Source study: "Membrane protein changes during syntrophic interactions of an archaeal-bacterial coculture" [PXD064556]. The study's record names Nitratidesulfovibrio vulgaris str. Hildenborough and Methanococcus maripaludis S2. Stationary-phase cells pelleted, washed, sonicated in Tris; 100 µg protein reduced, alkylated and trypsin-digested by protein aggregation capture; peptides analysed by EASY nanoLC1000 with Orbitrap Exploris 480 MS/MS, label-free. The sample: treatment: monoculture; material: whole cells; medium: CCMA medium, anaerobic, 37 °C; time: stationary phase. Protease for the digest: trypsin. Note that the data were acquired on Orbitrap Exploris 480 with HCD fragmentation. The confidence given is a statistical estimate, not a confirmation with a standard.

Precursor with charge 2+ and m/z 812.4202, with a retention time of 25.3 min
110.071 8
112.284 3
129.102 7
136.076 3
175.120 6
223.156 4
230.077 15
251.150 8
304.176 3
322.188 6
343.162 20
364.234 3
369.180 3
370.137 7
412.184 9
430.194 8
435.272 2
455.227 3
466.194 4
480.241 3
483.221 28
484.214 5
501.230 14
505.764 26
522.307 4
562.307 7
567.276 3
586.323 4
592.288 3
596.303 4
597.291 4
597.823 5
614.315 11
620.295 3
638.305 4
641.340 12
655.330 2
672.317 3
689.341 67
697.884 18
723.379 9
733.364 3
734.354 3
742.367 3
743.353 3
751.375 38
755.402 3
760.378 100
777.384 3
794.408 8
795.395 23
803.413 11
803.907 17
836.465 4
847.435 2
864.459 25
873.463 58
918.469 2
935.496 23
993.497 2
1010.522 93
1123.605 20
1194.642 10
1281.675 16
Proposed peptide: NDLSAIHIAPGTMAGR
Est. probability: 99%
PTMs: none
Chemical formula: C68H114N22O22S
Calculated monoisotopic mass: 1622.8199 Da
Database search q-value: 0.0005
Source protein: Large ribosomal subunit protein uL4 (rpl4, P60846)
Termini: one end was not made by the enzyme
Assignments:
H immonium: 110.071
y1+: 175.120
internal-IH-CO: 223.156
b2+: 230.077
internal-IH: 251.150
internal-AIH: 322.188
b3+: 343.162
internal-IHI: 364.234
b4-H2O+: 412.184
b4+: 430.194
internal-AIHI: 435.272
b5-H2O+: 483.221
b5+: 501.230
y10++: 505.764
y11++: 562.307
a6+: 586.323
y6+: 592.288
b6-H2O+: 596.303
b6-NH3+: 597.291
y12++: 597.823
b6+: 614.315
y13++: 641.340
y7-NH3+: 672.317
y7+: 689.341
y14++: 697.884
a7+: 723.379
b7-H2O+: 733.364
b7-NH3+: 734.354
y8-H2O+: 742.367
y8-NH3+: 743.353
b7+: 751.375
y15++: 755.402
y8+: 760.378
precursor-H2O++: 803.413
precursor-NH3++: 803.907
a8+: 836.465
b8-NH3+: 847.435
b8+: 864.459
y9+: 873.463
b9-NH3+: 918.469
b9+: 935.496
y10-NH3+: 993.497
y10+: 1010.522
y11+: 1123.605
y12+: 1194.642
y13+: 1281.675